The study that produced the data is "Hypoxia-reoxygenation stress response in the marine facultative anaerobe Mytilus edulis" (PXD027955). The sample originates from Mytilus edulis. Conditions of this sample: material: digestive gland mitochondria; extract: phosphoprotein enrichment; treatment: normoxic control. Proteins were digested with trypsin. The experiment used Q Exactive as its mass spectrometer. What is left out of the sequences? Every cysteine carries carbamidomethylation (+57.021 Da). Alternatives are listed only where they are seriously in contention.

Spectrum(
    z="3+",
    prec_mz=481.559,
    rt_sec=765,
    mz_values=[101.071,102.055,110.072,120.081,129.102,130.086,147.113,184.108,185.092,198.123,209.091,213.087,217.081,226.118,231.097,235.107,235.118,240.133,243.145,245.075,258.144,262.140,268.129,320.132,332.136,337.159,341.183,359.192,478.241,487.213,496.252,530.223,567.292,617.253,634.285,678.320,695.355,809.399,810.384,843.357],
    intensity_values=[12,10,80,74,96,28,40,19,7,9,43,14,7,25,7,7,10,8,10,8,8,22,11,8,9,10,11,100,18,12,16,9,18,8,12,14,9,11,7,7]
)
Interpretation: NKEDFNQAHPDK
Conf.: 0.99
Molecular formula: C61H91N19O22; Monoisotopic mass: 1441.6586 Da; Intensity explained: 83%; From protein: LMAN1 (MEDL_54043, A0A8S3U7N4); Taxon: Mytilus edulis; Neutral mass: 1441.655 Da; Order not shown by the fragments: N1-K2, E3-D4
Assigned peaks:
359.192	y3
129.102	y1-H2O
110.072	immonium H
120.081	immonium F
147.113	y1
130.086	y1-NH3
226.118	b2-NH3
262.140	y2
478.241	y4-H2O
567.292	y5
496.252	y4
213.087	int(PD)
678.320	y6-NH3
487.213	b4
101.071	immonium Q
634.285	b5
341.183	y3-H2O
809.399	y7
235.118	int(HP)
102.055	immonium E
243.145	b2
695.355	y6
240.133	int(KE-H2O)
258.144	int(KE)
245.075	int(ED)
617.253	b5-NH3
185.092	int(PD-CO)
217.081	int(ED-CO)
235.107	b4-H2O 2+